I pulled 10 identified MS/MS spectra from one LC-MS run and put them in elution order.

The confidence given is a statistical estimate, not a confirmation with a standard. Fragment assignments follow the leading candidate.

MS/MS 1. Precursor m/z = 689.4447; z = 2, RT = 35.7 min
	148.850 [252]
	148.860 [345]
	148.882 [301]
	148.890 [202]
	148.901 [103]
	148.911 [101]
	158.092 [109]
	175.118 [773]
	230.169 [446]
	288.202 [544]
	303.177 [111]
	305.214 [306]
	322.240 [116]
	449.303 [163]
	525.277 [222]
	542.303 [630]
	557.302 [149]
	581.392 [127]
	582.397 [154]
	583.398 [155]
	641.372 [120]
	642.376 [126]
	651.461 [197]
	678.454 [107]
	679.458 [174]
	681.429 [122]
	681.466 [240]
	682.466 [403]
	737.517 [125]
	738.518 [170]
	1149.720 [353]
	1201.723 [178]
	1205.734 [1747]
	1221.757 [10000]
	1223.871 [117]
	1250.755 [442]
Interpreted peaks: y1 = 175.118, y5 = 542.303, whole tag = 305.214, y5-NH3 = 525.277, b1 = 737.517, y6 = 641.372, y2 = 303.177, y1-NH3 = 158.092
Peptide call: [TMTpro]-K[TMTpro]VPAAQR, good
Elemental formula: C49[13C]14H110N14[15N]4O15 | Cleavages seen: 4 of 6 | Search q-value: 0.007 | Order not shown by the fragments: P3-A5

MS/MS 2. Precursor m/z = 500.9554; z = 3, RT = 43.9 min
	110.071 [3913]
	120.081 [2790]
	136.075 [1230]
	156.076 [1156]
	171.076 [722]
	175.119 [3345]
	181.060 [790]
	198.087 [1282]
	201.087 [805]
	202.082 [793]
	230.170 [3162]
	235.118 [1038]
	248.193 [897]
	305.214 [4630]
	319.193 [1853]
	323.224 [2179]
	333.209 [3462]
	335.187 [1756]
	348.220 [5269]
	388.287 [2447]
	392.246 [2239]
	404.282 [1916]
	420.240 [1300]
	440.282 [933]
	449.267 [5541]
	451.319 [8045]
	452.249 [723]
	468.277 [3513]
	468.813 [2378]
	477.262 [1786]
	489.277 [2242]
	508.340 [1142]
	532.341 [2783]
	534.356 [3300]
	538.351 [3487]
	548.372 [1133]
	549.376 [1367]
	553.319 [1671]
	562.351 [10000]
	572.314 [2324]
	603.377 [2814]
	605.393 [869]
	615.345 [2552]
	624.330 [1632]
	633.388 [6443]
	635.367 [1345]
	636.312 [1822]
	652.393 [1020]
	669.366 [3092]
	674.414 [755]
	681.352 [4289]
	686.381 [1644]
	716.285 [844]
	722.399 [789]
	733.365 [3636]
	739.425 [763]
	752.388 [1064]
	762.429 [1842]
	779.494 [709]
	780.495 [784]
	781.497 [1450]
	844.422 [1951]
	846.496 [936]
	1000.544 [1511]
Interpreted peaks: b3 = 562.351, y1 = 451.319, b4 = 633.388, b2 = 449.267, whole tag = 305.214, y2 = 538.351, a3 = 534.356, b1 = 392.246, b5 = 762.429, y3-NH3 = 635.367, y3 = 652.393, a4 = 605.393, y4-NH3 = 722.399, y4 = 739.425
Peptide call: [TMTpro]-SGLAESNSK[TMTpro], firm
Elemental formula: C51[13C]14H111N13[15N]4O22 | Cleavages seen: 8 of 8 | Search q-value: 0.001 | Order not shown by the fragments: none

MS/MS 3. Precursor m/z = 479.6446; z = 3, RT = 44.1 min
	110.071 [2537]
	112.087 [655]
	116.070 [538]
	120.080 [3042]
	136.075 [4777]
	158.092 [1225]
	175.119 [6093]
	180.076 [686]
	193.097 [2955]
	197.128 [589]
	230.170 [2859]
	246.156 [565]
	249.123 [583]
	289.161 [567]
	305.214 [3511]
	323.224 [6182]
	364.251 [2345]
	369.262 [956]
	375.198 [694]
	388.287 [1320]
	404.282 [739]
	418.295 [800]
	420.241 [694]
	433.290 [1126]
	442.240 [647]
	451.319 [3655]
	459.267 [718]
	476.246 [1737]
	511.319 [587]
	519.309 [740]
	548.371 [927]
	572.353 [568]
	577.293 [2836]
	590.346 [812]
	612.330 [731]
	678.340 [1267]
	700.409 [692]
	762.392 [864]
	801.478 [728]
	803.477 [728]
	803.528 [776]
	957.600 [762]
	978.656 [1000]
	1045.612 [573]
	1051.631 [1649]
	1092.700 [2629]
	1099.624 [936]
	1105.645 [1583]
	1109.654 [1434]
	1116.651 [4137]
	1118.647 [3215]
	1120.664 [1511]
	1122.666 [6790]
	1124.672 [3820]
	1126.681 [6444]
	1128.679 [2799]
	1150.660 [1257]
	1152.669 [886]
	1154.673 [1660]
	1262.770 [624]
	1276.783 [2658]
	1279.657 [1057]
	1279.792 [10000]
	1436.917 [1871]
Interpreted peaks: y1 = 175.119, whole tag = 305.214, b4 = 1092.700, p = 1436.917, y1-NH3 = 158.092, b2 2+ = 433.290, b3 = 978.656, b1 2+ = 369.262, y4 = 459.267, y6 = 700.409, imm R-NH3 = 112.087, y4-NH3 = 442.240, y5 = 572.353, y2 = 246.156
Peptide call: [TMTpro]-K[TMTpro]QINVAR, good
Elemental formula: C51[13C]14H115N15[15N]4O16 | Cleavages seen: 6 of 6 | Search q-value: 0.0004 | Order not shown by the fragments: none

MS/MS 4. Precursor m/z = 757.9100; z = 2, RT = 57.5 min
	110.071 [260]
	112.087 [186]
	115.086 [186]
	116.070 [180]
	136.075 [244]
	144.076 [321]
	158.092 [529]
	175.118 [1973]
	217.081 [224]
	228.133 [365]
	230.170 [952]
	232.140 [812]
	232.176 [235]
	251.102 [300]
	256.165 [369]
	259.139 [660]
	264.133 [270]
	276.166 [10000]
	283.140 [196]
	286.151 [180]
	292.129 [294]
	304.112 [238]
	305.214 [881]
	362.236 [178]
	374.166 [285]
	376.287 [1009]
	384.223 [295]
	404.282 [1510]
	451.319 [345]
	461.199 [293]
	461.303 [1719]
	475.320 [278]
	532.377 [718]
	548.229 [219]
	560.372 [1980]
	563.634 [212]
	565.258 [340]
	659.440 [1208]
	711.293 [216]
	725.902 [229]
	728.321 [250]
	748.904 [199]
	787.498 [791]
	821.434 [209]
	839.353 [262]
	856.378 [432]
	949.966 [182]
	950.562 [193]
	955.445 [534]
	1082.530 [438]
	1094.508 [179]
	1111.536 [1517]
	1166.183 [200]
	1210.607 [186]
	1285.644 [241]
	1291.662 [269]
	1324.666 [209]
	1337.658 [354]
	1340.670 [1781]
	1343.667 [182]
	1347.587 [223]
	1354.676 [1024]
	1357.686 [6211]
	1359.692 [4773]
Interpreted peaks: y2 = 276.166, b3 = 560.372, y1 = 175.118, b2 = 461.303, y10 = 1111.536, b1 = 404.282, b4 = 659.440, a1 = 376.287, whole tag = 305.214, b5 = 787.498, a3 = 532.377, y2-NH3 = 259.139, y8 = 955.445, y1-NH3 = 158.092, y7 = 856.378, internal GVV = 256.165, internal VQ = 228.133, y5 = 565.258, internal YS = 251.102, internal GVVQ = 384.223, internal QY = 292.129, y4-NH3 = 461.199, y3-NH3 = 374.166, internal QY-CO = 264.133, y7-NH3 = 839.353, y6 = 728.321, imm Y = 136.075, internal SDT = 304.112, internal DT = 217.081, y5-NH3 = 548.229, y6-NH3 = 711.293, p-H2O 2+ = 748.904, b6 = 950.562, imm R-NH3 = 112.087, y10-NH3 = 1094.508
Peptide call: [TMTpro]-VGVVQYSSDTR, firm
Elemental formula: C59[13C]7H108N16[15N]2O22 | Cleavages seen: 8 of 10 | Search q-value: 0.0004 | Order not shown by the fragments: S7-D9

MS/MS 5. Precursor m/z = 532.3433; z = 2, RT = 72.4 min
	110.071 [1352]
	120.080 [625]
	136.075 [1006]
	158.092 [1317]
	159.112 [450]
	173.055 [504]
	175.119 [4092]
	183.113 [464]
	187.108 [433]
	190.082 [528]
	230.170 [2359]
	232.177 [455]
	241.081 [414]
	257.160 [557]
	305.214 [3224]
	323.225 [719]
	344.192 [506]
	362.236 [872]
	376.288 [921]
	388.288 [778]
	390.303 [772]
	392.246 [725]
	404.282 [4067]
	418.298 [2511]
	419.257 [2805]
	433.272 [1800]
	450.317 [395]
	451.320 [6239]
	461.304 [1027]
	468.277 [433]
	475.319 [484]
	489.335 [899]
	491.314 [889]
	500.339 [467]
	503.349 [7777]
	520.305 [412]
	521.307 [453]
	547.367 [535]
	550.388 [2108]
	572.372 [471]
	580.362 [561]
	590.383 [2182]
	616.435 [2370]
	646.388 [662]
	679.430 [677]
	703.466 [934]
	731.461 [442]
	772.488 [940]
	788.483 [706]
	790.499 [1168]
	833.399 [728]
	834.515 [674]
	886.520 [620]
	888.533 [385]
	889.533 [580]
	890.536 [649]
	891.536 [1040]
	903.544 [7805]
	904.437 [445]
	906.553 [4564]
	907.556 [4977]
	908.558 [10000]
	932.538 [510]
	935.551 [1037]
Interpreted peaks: y1 = 175.119, whole tag = 305.214, b1 = 418.298, b3 = 590.383, y1-NH3 = 158.092, b5 = 790.499, b5-H2O = 772.488, b4 = 703.466, b2 = 489.335, a1 = 390.303, y6 = 646.388, y2-NH3 = 257.160, y3-NH3 = 344.192, b3-H2O = 572.372
Peptide call: [TMTpro]-LATLSVR, firm
Elemental formula: C41[13C]7H87N11[15N]2O13 | Cleavages seen: 6 of 6 | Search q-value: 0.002 | Order not shown by the fragments: none

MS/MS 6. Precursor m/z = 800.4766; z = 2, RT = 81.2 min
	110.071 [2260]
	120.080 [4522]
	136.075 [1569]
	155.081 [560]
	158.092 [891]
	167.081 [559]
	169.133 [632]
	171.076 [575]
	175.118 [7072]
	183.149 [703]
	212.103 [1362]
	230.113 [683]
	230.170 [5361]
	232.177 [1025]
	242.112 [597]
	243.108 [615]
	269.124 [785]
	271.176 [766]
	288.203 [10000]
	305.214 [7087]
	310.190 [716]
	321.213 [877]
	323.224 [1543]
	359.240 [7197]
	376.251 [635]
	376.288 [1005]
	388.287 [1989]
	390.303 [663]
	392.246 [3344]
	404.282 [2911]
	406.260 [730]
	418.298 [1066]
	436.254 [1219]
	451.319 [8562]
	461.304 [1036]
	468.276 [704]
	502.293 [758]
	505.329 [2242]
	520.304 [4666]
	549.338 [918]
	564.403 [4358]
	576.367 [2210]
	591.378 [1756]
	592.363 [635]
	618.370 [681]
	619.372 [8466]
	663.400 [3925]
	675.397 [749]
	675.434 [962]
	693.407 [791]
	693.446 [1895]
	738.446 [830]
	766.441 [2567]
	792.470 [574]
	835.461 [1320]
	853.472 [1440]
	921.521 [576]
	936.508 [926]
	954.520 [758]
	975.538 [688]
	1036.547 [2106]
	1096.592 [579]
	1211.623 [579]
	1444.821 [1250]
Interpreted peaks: y1 = 451.319, whole tag = 305.214, y2 = 564.403, b1 = 392.246, b2 = 505.329, b7 = 1036.547, b4 = 693.407, b4-H2O = 675.397, b3 = 592.363, b6 = 921.521, b5 = 792.470
Peptide call: [TMTpro]-SLSTVEDLK[TMTpro], firm
Elemental formula: C58[13C]14H124N12[15N]4O23 | Cleavages seen: 8 of 8 | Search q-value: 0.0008 | Order not shown by the fragments: none

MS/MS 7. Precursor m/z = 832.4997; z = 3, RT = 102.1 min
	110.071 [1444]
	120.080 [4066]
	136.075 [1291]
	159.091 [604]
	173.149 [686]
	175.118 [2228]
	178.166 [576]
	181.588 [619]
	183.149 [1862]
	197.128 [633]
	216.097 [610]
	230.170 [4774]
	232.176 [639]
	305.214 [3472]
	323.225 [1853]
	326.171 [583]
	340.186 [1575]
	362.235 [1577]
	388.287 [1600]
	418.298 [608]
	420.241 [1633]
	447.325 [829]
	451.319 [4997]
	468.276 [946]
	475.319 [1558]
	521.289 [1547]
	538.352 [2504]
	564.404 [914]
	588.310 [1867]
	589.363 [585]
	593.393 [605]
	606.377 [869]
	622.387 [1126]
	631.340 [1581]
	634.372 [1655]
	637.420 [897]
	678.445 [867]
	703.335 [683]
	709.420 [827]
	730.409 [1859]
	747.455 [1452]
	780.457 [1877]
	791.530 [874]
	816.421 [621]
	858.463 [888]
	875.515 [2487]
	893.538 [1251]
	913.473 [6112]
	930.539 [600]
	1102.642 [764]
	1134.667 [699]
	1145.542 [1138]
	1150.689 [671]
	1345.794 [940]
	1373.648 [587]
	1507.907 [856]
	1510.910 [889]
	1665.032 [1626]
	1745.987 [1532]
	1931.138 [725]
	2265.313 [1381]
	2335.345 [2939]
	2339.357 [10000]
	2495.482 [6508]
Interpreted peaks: p = 2495.482, y1 = 451.319, imm F = 120.080, whole tag = 305.214, y2 = 538.352, b5 = 780.457, b1 = 362.235, b2 = 475.319, b14 = 1745.987, b6 = 893.538, b3 = 622.387, y10 = 1345.794, y3 = 637.420, a2 = 447.325, b4 = 709.420, b8 = 1150.689
Peptide call: [TMTpro]-GLFSAITRPTPVNSLVSK[TMTpro], firm
Elemental formula: C101[13C]14H193N25[15N]4O31 | Cleavages seen: 11 of 17 | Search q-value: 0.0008 | Order not shown by the fragments: T7-R8, P9-S14

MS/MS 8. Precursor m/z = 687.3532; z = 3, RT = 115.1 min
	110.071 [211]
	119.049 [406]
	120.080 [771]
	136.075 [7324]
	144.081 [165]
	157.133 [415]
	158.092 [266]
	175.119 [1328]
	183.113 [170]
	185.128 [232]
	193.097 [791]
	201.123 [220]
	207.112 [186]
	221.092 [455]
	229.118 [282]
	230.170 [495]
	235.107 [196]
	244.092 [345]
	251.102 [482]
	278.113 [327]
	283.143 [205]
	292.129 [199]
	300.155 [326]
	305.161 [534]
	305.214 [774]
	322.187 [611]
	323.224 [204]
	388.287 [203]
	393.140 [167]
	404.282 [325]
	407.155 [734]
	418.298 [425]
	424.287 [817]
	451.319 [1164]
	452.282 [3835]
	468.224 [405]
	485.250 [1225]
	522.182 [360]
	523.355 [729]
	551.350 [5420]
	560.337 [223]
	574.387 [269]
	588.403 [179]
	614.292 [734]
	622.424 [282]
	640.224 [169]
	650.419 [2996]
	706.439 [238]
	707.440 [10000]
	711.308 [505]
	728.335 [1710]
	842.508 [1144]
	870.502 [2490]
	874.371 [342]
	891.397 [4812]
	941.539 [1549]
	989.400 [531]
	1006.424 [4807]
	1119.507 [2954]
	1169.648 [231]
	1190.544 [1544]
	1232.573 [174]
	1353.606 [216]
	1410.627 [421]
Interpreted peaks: b4 = 707.440, imm Y = 136.075, b2 = 551.350, y6 = 891.397, y7 = 1006.424, b1 = 452.282, b3 = 650.419, y8 = 1119.507, b5 = 870.502, y5 = 728.335, b6 = 941.539, y9 = 1190.544, y1 = 175.119, y3 = 485.250, a5 = 842.508, a1 = 424.287, internal GY-CO = 193.097, whole tag = 305.214, imm F = 120.080, internal YNE = 407.155, y4 = 614.292, a2 = 523.355, y2 = 322.187, y2-NH3 = 305.161, y7-NH3 = 989.400, y5-NH3 = 711.308, internal GY = 221.092, y11 = 1410.627, internal AL-CO = 157.133, y3-NH3 = 468.224, internal DYNE = 522.182, internal NE = 244.092, y6-NH3 = 874.371, internal YN = 278.113, internal ALD = 300.155, a3 = 622.424, internal LD = 229.118, y1-NH3 = 158.092, internal AL = 185.128, b8 = 1169.648, internal LD-CO = 201.123, y10 = 1353.606, internal GYA = 292.129, internal YA = 235.107, internal YA-CO = 207.112, internal DYN = 393.140
Peptide call: [TMTpro]-FVVGYALDYNEYFR, firm
Elemental formula: C93[13C]7H139N19[15N]2O26 | Cleavages seen: 13 of 13 | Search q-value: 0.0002 | Order not shown by the fragments: none

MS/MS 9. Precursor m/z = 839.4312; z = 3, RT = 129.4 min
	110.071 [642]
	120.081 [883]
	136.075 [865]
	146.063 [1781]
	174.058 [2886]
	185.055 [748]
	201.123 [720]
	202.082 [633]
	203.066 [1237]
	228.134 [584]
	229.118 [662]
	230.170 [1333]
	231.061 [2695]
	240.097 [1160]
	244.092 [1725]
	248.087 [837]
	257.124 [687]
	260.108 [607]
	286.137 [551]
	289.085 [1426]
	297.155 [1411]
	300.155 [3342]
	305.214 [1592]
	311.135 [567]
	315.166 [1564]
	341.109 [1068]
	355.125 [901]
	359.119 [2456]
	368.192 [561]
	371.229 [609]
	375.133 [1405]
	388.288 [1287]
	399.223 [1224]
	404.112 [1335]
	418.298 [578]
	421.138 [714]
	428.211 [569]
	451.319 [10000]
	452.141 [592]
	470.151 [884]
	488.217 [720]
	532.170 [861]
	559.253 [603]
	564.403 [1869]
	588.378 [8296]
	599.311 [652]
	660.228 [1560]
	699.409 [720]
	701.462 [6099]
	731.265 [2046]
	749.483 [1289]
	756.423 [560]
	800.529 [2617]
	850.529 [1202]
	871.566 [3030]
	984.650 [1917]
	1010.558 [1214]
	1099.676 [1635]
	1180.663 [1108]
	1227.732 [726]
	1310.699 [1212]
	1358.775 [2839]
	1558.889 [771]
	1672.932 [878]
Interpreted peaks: y1 = 451.319, y2 = 588.378, y3 = 701.462, internal DLA = 300.155, y5 = 871.566, b1 = 174.058, y9 = 1358.775, internal DD = 231.061, y4 = 800.529, internal DDQ = 359.119, b6 = 731.265, y6 = 984.650, a1 = 146.063, internal DQ = 244.092, y7 = 1099.676, whole tag = 305.214, internal LNS = 315.166, b5 = 660.228, b2 = 289.085, internal LNS-H2O = 297.155, internal MQD = 375.133, b3 = 404.112, internal DD-CO = 203.066, internal DLAV = 399.223, y12 = 1672.932, b4 = 532.170, y11 = 1558.889, y8 = 1227.732, internal SI = 201.123, internal IMQD = 488.217, internal QQ = 257.124, internal DL = 229.118, imm H = 110.071, internal NS = 202.082, internal MQ = 260.108, internal LN = 228.134, internal QDLA = 428.211
Peptide call: [Acetyl]-MDDQQALNSIMQDLAVLHK[TMTpro], firm
Elemental formula: C101[13C]7H179N27[15N]2O35S2 | Cleavages seen: 17 of 18 | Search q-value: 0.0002 | Order not shown by the fragments: S9-I10

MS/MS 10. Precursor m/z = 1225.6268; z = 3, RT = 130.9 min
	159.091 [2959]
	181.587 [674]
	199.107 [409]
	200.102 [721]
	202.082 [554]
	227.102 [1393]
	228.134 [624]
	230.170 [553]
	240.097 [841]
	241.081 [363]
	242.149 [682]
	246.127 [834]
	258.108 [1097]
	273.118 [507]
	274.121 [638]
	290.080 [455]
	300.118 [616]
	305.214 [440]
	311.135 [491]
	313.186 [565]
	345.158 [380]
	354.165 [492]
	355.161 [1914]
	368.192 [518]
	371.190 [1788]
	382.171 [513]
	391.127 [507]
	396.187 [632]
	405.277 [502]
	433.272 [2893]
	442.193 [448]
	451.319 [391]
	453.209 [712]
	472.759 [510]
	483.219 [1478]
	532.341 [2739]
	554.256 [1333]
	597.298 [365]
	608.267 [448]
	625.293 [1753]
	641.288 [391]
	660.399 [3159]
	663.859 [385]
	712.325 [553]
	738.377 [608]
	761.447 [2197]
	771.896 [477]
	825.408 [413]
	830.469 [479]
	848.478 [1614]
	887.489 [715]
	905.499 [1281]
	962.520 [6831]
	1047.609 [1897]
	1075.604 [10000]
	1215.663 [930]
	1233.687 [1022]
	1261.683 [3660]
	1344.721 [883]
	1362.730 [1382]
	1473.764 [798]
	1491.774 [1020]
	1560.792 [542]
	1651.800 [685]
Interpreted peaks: b8 = 1075.604, b7 = 962.520, b9 = 1261.683, b3 = 660.399, imm W = 159.091, b1 = 433.272, b2 = 532.341, b4 = 761.447, internal PEQ = 355.161, a8 = 1047.609, internal IQE = 371.190, internal PEQQAA = 625.293, b5 = 848.478, internal PEQQ = 483.219, internal PE = 227.102, b10 = 1362.730, internal PEQQA = 554.256, b6 = 905.499, internal EQ = 258.108, a9 = 1233.687, b11 = 1491.774, b10-H2O = 1344.721, internal EQ-H2O = 240.097, internal C[Carbamidomethyl]I-CO = 246.127, b11-H2O = 1473.764, internal AQ = 200.102, y8 = 887.489, b12 = 1651.800, internal QL = 242.149, internal C[Carbamidomethyl]I = 274.121, internal VQ = 228.134, internal IAQ = 313.186, internal NS = 202.082, internal TEC[Carbamidomethyl] = 391.127, y3-H2O = 273.118, a1 = 405.277, b5-H2O = 830.469, internal EC[Carbamidomethyl] = 290.080, internal SPEQ = 442.193, whole tag = 305.214, internal PE-CO = 199.107, internal C[Carbamidomethyl]IA = 345.158
Peptide call: [TMTpro]-QVQTSGGLWTEC[Carbamidomethyl]IAQLSPEQQAAIQELLNSA, good
Elemental formula: C152[13C]7H257N41[15N]2O54S | Cleavages seen: 13 of 30 | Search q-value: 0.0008 | Order not shown by the fragments: I13-A23, I24-A31

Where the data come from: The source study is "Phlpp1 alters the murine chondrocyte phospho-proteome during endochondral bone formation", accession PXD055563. Sample from Mus musculus. Experimental condition: material: chondrocytes; extract: total protein (unenriched); fraction: 03. The proteins had been digested by trypsin. For these measurements the instrument was Orbitrap Fusion Lumos.